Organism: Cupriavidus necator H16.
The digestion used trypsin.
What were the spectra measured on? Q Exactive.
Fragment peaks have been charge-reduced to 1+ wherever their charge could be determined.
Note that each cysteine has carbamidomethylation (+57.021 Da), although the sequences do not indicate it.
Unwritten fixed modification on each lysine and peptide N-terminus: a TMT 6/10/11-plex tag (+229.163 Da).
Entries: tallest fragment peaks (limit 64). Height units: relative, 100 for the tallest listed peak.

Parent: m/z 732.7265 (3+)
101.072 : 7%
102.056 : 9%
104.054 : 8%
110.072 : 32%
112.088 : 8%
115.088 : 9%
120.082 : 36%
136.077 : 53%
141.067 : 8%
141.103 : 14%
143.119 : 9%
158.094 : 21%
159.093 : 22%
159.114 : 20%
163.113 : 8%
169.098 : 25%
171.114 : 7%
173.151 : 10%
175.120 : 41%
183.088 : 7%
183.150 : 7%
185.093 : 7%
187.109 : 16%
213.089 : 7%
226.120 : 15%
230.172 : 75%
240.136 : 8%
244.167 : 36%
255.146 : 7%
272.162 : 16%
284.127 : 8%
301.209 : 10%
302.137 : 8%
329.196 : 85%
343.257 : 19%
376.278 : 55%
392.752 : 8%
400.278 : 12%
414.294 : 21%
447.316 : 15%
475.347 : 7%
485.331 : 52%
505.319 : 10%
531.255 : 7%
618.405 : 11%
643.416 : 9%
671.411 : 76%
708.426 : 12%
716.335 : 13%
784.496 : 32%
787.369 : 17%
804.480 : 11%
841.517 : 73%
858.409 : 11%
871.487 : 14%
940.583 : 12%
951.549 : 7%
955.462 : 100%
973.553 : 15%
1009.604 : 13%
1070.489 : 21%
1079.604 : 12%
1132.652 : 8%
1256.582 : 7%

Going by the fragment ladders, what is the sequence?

Given a precursor m/z of 732.7265 and a charge of 3+, the neutral mass equals 2195.158 Da.

The y series is read from the C-terminus and starts from water plus a proton (19.018):
y1 175.120: +156.102 = R
y3 329.196: +154.076 = a gap that may be G + P (this step gives no order)
y5 531.255: +202.059 = a gap that may be A + M, or D + S (this step gives no order)
y7 716.335: +185.080 = a gap that may be A + N, or G + Q (this step gives no order)
y8 787.369: +71.034 = A
y9 858.409: +71.040 = A
y10 955.462: +97.053 = P
y11 1070.489: +115.027 = D
y? 1256.582: +186.093 = a gap that may be W, or S + V (this step gives no order)
Going from the last y ion to the whole peptide (MH+): 939.58 = a gap of unknown composition

Take a proton (1.007) as the start and read the b series from the N-terminus:
b1 343.257: +342.250 = L/I with the terminal +229.16
b2 414.294: +71.037 = A
b3 485.331: +71.037 = A
b4 671.411: +186.080 = W
b5 784.496: +113.085 = L/I
b6 841.517: +57.021 = G
b7 940.583: +99.066 = V

Together the steps give LAAWLGV<gap 186.093>DPAA<gap 185.080><gap 202.059><gap 154.076>R, with each open stretch written as its mass. L = Leu or Ile.

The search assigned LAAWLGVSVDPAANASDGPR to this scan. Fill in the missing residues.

186.093 Da is SV, whose residues add up to 186.100.
185.080 Da is NA, whose residues add up to 185.080.
202.059 Da is SD, whose residues add up to 202.059.
154.076 Da is GP, whose residues add up to 154.074.
Whole peptide: calculated 2195.154 Da, measured 2195.158.

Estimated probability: 99%
Labelled peaks: 112.088 = imm R-NH3; 141.103 = int(PA-CO); 143.119 = int(LG-CO); 158.094 = y(1)-NH3; 159.093 = imm W; 159.114 = int(VS-CO); 169.098 = int(PA); 171.114 = int(LG); 175.120 = y(1); 185.093 = int(DP-CO); 187.109 = int(VS); 213.089 = int(DP); 230.172 = intact tag; 240.136 = int(PAA); 255.146 = y(2)-NH3; 284.127 = int(DPA); 302.137 = int(SVD); 329.196 = y(3); 343.257 = b(1); 414.294 = b(2); 485.331 = b(3); 531.255 = y(5); 643.416 = a(4); 671.411 = b(4); 716.335 = y(7); 784.496 = b(5); 787.369 = y(8); 841.517 = b(6); 858.409 = y(9); 940.583 = b(7); 955.462 = y(10); 1009.604 = b(8)-H2O; 1070.489 = y(11); 1256.582 = y(13)